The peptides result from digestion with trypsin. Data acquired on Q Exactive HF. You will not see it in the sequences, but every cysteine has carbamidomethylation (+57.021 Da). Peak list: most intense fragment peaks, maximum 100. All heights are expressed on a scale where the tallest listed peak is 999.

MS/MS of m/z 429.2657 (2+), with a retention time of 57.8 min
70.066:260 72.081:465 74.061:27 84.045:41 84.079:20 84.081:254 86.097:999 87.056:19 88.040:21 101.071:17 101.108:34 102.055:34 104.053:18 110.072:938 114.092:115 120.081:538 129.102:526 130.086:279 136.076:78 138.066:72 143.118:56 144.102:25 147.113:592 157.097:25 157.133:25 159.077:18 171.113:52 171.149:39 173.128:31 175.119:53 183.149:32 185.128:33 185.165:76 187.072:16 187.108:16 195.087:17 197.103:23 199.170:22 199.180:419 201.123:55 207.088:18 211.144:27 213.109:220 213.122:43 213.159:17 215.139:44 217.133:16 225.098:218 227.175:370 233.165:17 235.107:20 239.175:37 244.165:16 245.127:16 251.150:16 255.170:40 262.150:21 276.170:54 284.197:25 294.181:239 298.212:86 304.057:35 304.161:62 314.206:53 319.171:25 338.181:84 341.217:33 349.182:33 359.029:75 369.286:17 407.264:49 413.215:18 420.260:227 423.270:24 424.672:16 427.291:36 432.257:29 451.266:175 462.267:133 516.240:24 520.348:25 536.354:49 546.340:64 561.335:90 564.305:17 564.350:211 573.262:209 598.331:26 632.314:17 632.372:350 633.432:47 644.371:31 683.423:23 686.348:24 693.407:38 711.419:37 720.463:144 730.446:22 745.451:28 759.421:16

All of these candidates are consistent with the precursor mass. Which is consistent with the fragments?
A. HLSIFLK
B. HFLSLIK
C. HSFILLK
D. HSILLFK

The answer is D. Matched b and y ions by option: 9 for A, 4 for B, 6 for C and 11 for D.

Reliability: near certain
Assignments: 147.113 is y1+ | 294.181 is y2+ | 407.264 is y3+ | 520.348 is y4+ | 633.432 is y5+ | 720.463 is y6+ | 225.098 is b2+ | 338.181 is b3+ | 451.266 is b4+ | 564.350 is b5+ | 711.419 is b6+ | 129.102 is y1-H2O+ | 130.086 is y1-NH3+ | 276.170 is y2-H2O+ | 207.088 is b2-H2O+ | 217.133 is b4-H2O++ | 546.340 is b5-H2O+ | 693.407 is b6-H2O+ | 197.103 is a2+ | 423.270 is a4+ | 536.354 is a5+ | 683.423 is a6+ | 420.260 is precursor-H2O++ | 173.128 is internal SI-CO | 199.180 is internal IL-CO | 201.123 is internal SI | 227.175 is internal IL | 314.206 is internal SIL | 427.291 is internal SILL | 84.081 is imm K-NH3 | 86.097 is imm L/I | 101.108 is imm K | 110.072 is imm H | 120.081 is imm F